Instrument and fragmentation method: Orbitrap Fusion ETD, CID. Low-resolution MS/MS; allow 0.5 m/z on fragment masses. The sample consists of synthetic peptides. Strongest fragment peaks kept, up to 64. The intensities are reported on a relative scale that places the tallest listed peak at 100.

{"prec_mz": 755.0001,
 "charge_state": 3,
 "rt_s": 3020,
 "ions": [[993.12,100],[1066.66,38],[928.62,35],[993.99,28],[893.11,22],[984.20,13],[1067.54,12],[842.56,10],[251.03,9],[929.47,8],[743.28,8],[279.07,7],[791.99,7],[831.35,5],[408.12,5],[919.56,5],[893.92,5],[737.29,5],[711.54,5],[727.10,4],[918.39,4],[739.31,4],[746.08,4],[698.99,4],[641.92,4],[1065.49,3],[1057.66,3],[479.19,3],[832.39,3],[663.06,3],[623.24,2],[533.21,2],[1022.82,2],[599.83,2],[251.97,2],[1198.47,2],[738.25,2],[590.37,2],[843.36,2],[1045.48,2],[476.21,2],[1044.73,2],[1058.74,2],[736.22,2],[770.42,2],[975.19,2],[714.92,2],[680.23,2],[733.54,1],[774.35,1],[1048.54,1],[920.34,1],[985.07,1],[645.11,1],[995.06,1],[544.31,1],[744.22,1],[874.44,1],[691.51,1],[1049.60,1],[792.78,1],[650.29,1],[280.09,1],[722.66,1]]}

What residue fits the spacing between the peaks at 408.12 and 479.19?
The peaks are 71.07 apart, matching alanine (A) with residue mass 71.04.

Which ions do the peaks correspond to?
y_7	831.35
y_8	918.39
y_9	1065.49
y_9^2	533.21
y_12^2	698.99
y_13^2	791.99
y_14^2	842.56
y_15^2	893.11
y_16^2	928.62
y_17^2	993.12
y_18^2	1066.66
y_18^3	711.54
b_2	279.07
b_3	408.12
b_4	479.19
b_10^2	599.83
y_16-H2O^2	919.56
a_2	251.03
y_17-H2O^2 or y_17-NH3^2	984.20
y_7 iso1	832.39

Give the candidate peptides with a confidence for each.
MFEATTWEMAFSGDDFHIK
Reliability: almost certain

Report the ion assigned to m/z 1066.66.
Assignment for m/z 1066.66: y_18^2, i.e. the last 18 residues (FEATTWEMAFSGDDFHIK), charge 2+.